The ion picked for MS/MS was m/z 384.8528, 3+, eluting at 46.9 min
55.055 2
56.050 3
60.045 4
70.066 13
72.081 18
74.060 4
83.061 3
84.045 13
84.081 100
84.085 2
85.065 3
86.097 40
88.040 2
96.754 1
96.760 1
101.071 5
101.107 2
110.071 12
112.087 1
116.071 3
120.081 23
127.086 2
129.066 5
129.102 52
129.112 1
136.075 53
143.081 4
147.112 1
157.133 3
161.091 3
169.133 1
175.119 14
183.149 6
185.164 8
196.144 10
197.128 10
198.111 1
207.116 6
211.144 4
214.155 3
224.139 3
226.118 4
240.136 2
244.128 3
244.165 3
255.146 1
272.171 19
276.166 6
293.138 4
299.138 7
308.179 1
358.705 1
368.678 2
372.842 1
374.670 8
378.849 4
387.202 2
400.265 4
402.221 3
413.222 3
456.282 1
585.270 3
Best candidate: QIYYGDHTR
Chance of being right: 98%
Modifications: none | Monoisotopic mass: 1151.5360 Da | Precursor mass error: +0.5 ppm | Share of listed intensity explained: 36% | Order not fixed by the main ion series: Q1-Y3, G5-D6
Ion assignments: 175.119 y1, 276.166 y2, 413.222 y3, 207.116 y3++, 585.270 y5, 293.138 y5++, 374.670 y6++, 198.111 y3-H2O++, 224.139 b2-H2O, 387.202 b3-H2O, 101.071 a1, 214.155 a2, 378.849 precursor-H2O+++, 74.060 immonium T, 84.045 immonium Q-NH3, 86.097 immonium L/I, 88.040 immonium D, 110.071 immonium H, 112.087 immonium R-NH3, 129.112 immonium R, 136.075 immonium Y

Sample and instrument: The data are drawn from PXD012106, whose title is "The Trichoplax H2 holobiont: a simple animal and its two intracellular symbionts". The sample was sourced from Trichoplax sp. H2. Sample conditions: material: whole animals. Proteins were cut into peptides with trypsin. The measurements used Q Exactive as the mass spectrometer and HCD for fragmentation.